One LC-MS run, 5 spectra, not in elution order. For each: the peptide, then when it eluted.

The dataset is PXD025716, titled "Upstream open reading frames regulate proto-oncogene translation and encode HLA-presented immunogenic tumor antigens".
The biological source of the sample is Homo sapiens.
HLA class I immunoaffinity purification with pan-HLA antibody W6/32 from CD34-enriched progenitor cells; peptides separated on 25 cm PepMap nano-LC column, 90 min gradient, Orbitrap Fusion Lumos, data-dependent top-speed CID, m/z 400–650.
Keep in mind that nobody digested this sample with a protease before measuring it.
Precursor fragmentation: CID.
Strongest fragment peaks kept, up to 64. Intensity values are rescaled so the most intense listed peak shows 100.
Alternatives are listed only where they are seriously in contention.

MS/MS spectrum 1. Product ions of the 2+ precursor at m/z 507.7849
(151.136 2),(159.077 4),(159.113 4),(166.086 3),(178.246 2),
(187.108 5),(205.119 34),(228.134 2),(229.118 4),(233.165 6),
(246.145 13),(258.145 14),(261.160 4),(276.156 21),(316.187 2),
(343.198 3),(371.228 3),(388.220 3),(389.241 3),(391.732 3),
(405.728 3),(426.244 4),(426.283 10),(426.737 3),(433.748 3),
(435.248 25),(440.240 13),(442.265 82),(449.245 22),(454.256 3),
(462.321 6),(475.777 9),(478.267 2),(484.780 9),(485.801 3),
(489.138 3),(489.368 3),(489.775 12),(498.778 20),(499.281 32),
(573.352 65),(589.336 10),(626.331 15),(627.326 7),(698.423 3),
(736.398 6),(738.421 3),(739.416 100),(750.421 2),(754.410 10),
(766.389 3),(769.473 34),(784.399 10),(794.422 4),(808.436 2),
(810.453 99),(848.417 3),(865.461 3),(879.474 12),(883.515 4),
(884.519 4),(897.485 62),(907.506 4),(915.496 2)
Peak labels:
y2 +SV 205.119
y3 +A 276.156
y4 +I 389.241
y7 +DHI 754.410
b2 +FL 261.160
b5 +DHI 626.331
b6 +I 739.416
b7 +A 810.453
b7^2+ 405.728
b8 +S 897.485
b8^2+ 449.245
y2-18 187.108
y3-18 258.145
y4-18 371.228
y7-18 736.398
b8-18 879.474
b8-18^2+ 440.240
a2 233.165
precursor-18^2+ 498.778
int. AS 159.077
int. LD 229.118
Likeliest peptide: FLDHIIASV, 0.99
Probable co-eluting peptide: GRVLFPVNL [z=2] - y2 246.145, b4 426.283, y4 442.265, b5 573.352, y5 589.336, b7 769.473, b8 883.515
Recorded at 67.0 min

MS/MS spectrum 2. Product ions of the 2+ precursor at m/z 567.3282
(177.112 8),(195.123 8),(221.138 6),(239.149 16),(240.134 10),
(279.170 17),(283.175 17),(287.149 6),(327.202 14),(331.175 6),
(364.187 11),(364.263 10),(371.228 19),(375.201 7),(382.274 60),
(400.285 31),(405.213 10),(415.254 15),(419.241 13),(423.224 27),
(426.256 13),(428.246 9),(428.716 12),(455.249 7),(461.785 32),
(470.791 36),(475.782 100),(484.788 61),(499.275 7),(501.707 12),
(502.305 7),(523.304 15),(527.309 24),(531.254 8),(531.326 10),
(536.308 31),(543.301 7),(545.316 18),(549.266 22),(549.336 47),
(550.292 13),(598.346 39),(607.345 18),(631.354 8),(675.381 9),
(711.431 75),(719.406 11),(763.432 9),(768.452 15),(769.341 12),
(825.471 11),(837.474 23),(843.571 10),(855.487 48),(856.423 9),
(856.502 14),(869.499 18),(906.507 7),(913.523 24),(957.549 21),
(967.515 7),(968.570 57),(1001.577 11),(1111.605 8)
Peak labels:
y2 +LF 279.170
y4 +GS 423.224
y5 +L 536.308
y6 +A 607.345
y8 +WL 906.507
b4 527.309
b5 +A 598.346
b6 +L 711.431
b7 +G 768.452
b8 +S 855.487
b8^2+ 428.246
b9 +L 968.570
b9^2+ 484.788
y4-18 405.213
b8-18 837.474
b8-18^2+ 419.241
b9-18^2+ 475.782
int. LGSL 371.228
Likeliest peptide: ARWLALGSLF, 0.99
Recorded at 84.3 min

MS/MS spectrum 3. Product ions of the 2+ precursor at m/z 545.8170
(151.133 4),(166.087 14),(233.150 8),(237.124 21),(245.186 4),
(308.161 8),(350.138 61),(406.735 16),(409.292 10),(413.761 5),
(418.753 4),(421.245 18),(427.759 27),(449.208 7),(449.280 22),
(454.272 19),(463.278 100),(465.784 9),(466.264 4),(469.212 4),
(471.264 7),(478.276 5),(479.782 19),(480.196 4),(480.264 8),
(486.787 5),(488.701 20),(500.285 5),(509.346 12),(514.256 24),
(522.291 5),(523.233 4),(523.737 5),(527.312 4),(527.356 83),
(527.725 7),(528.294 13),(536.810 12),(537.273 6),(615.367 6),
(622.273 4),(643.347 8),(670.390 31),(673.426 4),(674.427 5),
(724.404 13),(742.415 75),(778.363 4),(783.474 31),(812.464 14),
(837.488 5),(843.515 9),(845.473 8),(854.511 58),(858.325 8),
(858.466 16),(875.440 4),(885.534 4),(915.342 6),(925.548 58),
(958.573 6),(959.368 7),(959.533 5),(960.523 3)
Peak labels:
y1 +F 166.087
y2 +A 237.124
y3 +A 308.161
y4 +L 421.245
b4 500.285
b6 +GL 670.390
b7 +L 783.474
b8 +A 854.511
b8^2+ 427.759
b9 +A 925.548
b9^2+ 463.278
b8-17 837.488
b8-18^2+ 418.753
b9-18^2+ 454.272
precursor-18^2+ 536.810
Likeliest peptide: TRIEGLLAAF, 0.99
Recorded at 73.2 min

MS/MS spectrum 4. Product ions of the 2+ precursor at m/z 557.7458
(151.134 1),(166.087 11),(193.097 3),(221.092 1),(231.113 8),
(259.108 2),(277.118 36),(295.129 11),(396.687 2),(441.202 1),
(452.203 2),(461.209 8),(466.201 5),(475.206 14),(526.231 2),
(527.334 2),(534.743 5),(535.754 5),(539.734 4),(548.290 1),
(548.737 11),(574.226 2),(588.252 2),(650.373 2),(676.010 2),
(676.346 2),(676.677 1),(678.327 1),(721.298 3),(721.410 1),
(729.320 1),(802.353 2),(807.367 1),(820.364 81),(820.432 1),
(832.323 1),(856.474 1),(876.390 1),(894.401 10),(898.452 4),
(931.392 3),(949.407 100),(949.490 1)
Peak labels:
y1 +F 166.087
y2 +E 295.129
y5 +HFV 678.327
y6 +E 807.367
y7 +S 894.401
b2 +GY 221.092
b5 +SEH 574.226
b6 +F 721.298
b7 +V 820.364
b8 +E 949.407
b8^2+ 475.206
y2-18 277.118
y7-18 876.390
b7-18 802.353
b8-18 931.392
b8-18^2+ 466.201
a2 193.097
precursor-18^2+ 548.737
Likeliest peptide: GYSEHFVEF, 0.99
Recorded at 55.2 min

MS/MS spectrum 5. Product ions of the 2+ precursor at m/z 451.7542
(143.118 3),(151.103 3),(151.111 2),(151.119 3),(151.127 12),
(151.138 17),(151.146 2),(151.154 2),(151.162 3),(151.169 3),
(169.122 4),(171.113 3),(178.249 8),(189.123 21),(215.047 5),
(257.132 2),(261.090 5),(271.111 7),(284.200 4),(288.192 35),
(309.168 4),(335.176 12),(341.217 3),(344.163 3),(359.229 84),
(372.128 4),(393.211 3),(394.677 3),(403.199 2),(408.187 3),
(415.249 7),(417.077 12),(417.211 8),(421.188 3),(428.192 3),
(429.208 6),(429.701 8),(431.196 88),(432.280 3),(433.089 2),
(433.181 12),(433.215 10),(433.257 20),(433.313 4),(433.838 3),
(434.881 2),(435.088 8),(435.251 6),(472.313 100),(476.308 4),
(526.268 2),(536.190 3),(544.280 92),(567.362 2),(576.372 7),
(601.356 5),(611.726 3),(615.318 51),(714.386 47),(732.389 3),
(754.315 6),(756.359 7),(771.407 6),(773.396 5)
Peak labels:
y2 +GL 189.123
y3 +V 288.192
y4 +A 359.229
y5 +L 472.313
y6 +E 601.356
y7 +M 732.389
b2 +GI 171.113
b4 +ME 431.196
b5 +L 544.280
b6 +A 615.318
b7 +V 714.386
b8 +G 771.407
y4-18 341.217
b5-18 526.268
a2 143.118
a4 403.199
int. ME 261.090
Likeliest peptide: GIMELAVGL, 0.99
Recorded at 86.7 min